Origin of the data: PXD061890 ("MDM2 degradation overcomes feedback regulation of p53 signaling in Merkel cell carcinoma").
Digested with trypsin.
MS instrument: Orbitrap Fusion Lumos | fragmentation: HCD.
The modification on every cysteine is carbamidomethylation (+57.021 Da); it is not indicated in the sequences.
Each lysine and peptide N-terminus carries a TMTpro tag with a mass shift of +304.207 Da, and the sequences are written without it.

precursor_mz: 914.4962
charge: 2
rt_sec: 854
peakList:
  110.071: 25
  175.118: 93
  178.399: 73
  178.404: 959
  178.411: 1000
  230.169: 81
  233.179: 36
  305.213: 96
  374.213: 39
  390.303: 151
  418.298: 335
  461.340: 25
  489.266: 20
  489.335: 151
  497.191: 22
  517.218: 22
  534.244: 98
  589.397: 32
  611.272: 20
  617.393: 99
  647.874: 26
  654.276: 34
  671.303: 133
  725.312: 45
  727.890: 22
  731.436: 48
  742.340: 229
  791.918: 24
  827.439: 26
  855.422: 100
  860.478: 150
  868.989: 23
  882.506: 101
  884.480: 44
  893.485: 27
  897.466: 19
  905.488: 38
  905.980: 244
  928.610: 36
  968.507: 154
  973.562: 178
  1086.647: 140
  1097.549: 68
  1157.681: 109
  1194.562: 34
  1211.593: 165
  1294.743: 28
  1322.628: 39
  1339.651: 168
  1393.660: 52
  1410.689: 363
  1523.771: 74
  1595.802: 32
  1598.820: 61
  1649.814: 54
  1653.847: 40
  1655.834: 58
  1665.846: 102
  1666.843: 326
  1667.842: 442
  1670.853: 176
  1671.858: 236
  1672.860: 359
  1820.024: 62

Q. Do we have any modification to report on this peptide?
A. No, there is none to report.

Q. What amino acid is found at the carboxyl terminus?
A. The residue is arginine (R).

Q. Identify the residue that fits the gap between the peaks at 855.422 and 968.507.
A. It works out to 113.085, which fits leucine or isoleucine (L/I) (residue mass 113.084).

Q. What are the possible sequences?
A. {"LAQNELIAHCQAR": "firm, 99%"}

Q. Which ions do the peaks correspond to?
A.
y12: 1410.689
b1: 418.298
precursor-NH3(2+): 905.980
y6: 742.340
b6: 973.562
y11: 1339.651
y10: 1211.593
y8: 968.507
a1: 390.303
b2: 489.335
b5: 860.478
b7: 1086.647
y5: 671.303
b8: 1157.681
y7: 855.422
b3: 617.393
y4: 534.244
cleaved tag: 305.213
y1: 175.118
y9: 1097.549
y12-NH3: 1393.660
b4: 731.436
y6-NH3: 725.312
y11-NH3: 1322.628
y3: 374.213
precursor-H2O(2+): 905.488
y5-NH3: 654.276
y10-NH3: 1194.562
a3: 589.397
b9: 1294.743
b12(2+): 827.439
b9(2+): 647.874
a2: 461.340
immonium H: 110.071
b11(2+): 791.918
b10(2+): 727.890
y4-NH3: 517.218
internal AHCQ: 497.191

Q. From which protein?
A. Aldo-keto reductase family 1 member A1 (AKR1A1, P14550), residues 191 to 203.

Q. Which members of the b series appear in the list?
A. b1, b2, b3, b4, b5, b6, b7, b8, b9, b10, b11 and b12.